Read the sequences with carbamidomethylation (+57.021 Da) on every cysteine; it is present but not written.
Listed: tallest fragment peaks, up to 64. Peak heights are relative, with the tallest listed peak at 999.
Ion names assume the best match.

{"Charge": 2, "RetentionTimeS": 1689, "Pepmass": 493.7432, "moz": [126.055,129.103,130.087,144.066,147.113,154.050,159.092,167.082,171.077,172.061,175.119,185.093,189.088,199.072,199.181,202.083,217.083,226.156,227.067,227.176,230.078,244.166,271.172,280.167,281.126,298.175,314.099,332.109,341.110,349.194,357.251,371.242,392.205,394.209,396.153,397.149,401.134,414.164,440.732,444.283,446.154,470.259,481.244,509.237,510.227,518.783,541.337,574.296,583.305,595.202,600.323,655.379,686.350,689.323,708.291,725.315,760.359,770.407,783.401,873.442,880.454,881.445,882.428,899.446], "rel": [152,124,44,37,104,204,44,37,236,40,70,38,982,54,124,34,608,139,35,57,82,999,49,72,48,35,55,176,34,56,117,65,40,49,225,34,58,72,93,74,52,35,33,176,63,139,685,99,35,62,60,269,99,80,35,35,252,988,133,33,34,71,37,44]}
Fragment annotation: {"147.11": "y1", "244.17": "y2", "357.25": "y3", "444.28": "y4", "541.34": "y5", "271.17": "y5++", "655.38": "y6", "770.41": "y7", "899.45": "y8", "217.08": "b2", "332.11": "b3", "446.15": "b4", "129.10": "y1-H2O", "130.09": "y1-NH3", "226.16": "y2-H2O", "881.45": "y8-H2O", "882.43": "y8-NH3", "199.07": "b2-H2O", "314.10": "b3-H2O", "725.32": "b7-H2O", "189.09": "a2", "167.08": "int. PS-H2O", "185.09": "int. PS", "202.08": "int. DN-CO", "230.08": "int. DN", "280.17": "int. PSL-H2O", "298.18": "int. PSL", "414.16": "int. DNPS"}
First choice: SEDNPSLPK
Confidence: 0.99
Next best: nothing close
PTMs: none
Calculated monoisotopic mass: 985.4716 Da
Explained intensity: 66%
Bond coverage: 8 of 8
Protein: Spindlin interactor and repressor of chromatin-binding protein (SPINDOC, Q9BUA3)
Location: 181-189
Taxon: Homo sapiens

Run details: The sample is from Homo sapiens. Spectra were acquired by HCD fragmentation.